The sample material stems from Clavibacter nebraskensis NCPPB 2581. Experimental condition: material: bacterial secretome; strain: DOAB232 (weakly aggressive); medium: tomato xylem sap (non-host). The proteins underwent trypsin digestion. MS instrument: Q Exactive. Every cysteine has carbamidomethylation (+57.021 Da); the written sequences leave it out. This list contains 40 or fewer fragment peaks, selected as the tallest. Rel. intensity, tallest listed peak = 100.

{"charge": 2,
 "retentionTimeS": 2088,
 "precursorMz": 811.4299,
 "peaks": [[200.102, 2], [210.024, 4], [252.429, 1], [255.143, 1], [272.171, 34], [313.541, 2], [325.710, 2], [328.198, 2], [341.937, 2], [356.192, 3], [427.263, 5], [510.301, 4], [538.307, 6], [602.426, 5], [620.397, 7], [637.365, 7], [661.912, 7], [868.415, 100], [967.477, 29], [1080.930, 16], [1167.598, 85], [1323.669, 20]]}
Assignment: AAGVGVTVVPEASPDPR - 90%
Mods: none | Share of listed intensity explained: 82% | Backbone bonds with an ion: 7 of 16 | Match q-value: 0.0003 | Source protein: Conserved secreted protein (CMN_01383, A0AAI9EK56) | Location: 228-244 | Precursor neutral mass: 1620.845 Da | Residues whose order the peaks leave open: A1-G3, T7-V8, P10-D15, P16-R17
Peak labels:
272.171 → y2
868.415 → y8
967.477 → y9
1167.598 → y11
1323.669 → y13
200.102 → b3
356.192 → b5
255.143 → y2-NH3
637.365 → b8-H2O
328.198 → a5